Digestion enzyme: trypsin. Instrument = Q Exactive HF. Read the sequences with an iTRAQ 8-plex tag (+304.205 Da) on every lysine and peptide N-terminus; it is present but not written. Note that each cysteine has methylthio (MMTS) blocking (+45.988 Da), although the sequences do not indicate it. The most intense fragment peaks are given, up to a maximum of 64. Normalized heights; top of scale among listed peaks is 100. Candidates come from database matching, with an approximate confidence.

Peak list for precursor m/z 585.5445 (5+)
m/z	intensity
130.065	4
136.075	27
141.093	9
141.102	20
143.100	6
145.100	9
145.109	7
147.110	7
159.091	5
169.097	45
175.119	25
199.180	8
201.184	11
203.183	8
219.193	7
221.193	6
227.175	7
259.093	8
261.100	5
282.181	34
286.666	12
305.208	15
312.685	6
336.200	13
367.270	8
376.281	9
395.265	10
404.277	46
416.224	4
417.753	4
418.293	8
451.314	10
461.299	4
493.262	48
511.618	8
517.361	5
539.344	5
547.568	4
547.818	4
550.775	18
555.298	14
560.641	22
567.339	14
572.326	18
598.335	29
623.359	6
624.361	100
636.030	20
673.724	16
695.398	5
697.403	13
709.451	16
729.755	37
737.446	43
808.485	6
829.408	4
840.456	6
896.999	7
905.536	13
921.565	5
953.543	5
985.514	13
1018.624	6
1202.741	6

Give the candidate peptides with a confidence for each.
VYGLPALILFKDGQEVPGSRR (99%)

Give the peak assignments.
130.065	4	n/a
136.075	27	imm(Y)
141.093	9	n/a
141.102	20	PA-CO internal
143.100	6	n/a
145.100	9	n/a
145.109	7	n/a
147.110	7	n/a
159.091	5	n/a
169.097	45	PA internal
175.119	25	y1
199.180	8	LI-CO internal
201.184	11	n/a
203.183	8	n/a
219.193	7	n/a
221.193	6	n/a
227.175	7	LI internal
259.093	8	n/a
261.100	5	n/a
282.181	34	LPA internal
286.666	12	y5++
305.208	15	n/a
312.685	6	n/a
336.200	13	y6++
367.270	8	n/a
376.281	9	a1
395.265	10	LPAL internal
404.277	46	b1
416.224	4	n/a
417.753	4	n/a
418.293	8	n/a
451.314	10	n/a
461.299	4	n/a
493.262	48	y9++
511.618	8	y11+++
517.361	5	n/a
539.344	5	a2
547.568	4	n/a
547.818	4	n/a
550.775	18	y10++
555.298	14	y5-NH3
560.641	22	y12+++
567.339	14	b2
572.326	18	y5
598.335	29	y13+++
623.359	6	n/a
624.361	100	b3
636.030	20	y14+++
673.724	16	y15+++
695.398	5	FKD internal
697.403	13	y16+++
709.451	16	a4
729.755	37	y17+++
737.446	43	b4
808.485	6	LFKD internal
829.408	4	n/a
840.456	6	y12++
896.999	7	y13++
905.536	13	b6
921.565	5	n/a
953.543	5	y14++
985.514	13	y9
1018.624	6	b7
1202.741	6	n/a

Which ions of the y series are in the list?
y1, y5, y6, y9, y10, y11, y12, y13, y14, y15, y16 and y17.

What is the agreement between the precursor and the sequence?
The computed m/z is 585.5454; the error is therefore -1.5 ppm.

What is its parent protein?
Thioredoxin domain-containing protein (CFC21_026491, A0A9R1EKR6), residues 132 to 152.

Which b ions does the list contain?
b1, b2, b3, b4, b6 and b7.